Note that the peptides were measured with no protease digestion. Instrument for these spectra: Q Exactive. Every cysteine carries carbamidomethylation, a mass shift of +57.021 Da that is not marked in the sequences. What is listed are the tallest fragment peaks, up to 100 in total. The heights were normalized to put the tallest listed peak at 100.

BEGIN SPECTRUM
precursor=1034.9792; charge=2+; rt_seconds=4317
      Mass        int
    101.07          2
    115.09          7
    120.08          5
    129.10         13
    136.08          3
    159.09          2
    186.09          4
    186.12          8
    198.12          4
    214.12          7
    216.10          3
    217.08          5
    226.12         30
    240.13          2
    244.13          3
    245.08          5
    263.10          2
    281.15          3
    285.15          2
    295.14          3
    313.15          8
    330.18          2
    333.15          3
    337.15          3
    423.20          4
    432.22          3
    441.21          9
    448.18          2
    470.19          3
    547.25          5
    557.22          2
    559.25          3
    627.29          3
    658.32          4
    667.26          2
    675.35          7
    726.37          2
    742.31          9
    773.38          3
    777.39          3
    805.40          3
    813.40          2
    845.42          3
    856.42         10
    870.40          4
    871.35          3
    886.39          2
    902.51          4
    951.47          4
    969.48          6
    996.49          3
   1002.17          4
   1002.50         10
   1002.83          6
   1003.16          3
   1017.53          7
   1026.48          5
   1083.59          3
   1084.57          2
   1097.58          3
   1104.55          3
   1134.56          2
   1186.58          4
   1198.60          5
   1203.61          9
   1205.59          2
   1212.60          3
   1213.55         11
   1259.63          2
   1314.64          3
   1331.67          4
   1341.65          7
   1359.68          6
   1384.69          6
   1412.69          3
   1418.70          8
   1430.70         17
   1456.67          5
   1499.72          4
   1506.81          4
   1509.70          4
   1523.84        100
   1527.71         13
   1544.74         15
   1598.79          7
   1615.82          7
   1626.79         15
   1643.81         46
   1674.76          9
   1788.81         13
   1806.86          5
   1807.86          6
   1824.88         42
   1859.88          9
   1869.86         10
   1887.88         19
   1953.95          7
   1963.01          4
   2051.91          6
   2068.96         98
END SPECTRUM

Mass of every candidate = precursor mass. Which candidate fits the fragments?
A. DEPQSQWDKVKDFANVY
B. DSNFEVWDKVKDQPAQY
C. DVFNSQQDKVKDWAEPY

A, sequence DEPQSQWDKVKDFANVY.

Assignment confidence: very likely
Ion assignments: {"101.07": "imm. Q", "120.08": "imm. F", "136.08": "imm. Y", "159.09": "imm. W", "217.08": "a2", "245.08": "b2", "281.15": "y2", "285.15": "int. ANV", "295.14": "int. PQS-H2O", "313.15": "int. PQS", "333.15": "int. FAN", "432.22": "int. FANV", "441.21": "int. PQSQ", "448.18": "int. DFAN", "470.19": "b4", "557.22": "b5", "627.29": "int. PQSQW", "667.26": "b6-H2O", "742.31": "int. PQSQWD", "856.42": "y7", "871.35": "b7", "886.39": "b15-NH3^2", "1026.48": "precursor-NH3^2", "1083.59": "y9", "1198.60": "y10", "1213.55": "b10", "1341.65": "b11", "1384.69": "y11", "1456.67": "b12", "1674.76": "b14", "1788.81": "b15", "1806.86": "y15-H2O", "1807.86": "y15-NH3", "1824.88": "y15", "1859.88": "a16", "1869.86": "b16-H2O", "1887.88": "b16", "1953.95": "y16", "2068.96": "precursor"}